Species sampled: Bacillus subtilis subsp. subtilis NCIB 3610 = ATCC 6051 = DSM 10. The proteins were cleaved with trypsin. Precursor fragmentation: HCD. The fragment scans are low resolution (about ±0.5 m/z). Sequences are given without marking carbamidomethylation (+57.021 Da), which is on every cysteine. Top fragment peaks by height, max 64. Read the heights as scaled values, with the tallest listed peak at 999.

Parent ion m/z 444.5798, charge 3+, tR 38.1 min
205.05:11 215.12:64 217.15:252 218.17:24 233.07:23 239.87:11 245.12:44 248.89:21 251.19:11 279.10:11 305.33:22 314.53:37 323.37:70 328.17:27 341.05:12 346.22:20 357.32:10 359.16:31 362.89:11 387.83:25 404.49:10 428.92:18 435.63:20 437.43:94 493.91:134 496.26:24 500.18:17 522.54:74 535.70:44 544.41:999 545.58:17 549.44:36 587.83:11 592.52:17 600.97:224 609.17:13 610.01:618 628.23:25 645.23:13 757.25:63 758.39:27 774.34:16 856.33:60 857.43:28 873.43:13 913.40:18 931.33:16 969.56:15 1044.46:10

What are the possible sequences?
IMTLVEQWRR
Reliability: confident
Lower-ranked matches: -

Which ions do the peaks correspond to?
323.37 -> y4++, 387.83 -> y5++, 437.43 -> y6++, 493.91 -> y7++, 544.41 -> y8++, 610.01 -> y9++, 245.12 -> b2, 628.23 -> y4-NH3, 600.97 -> y9-H2O++, 328.17 -> b3-H2O, 217.15 -> a2

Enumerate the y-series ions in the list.
y4, y5, y6, y7, y8 and y9.

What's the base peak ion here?
Assignment for m/z 544.41: y8++, i.e. the last 8 residues (TLVEQWRR), charge 2+.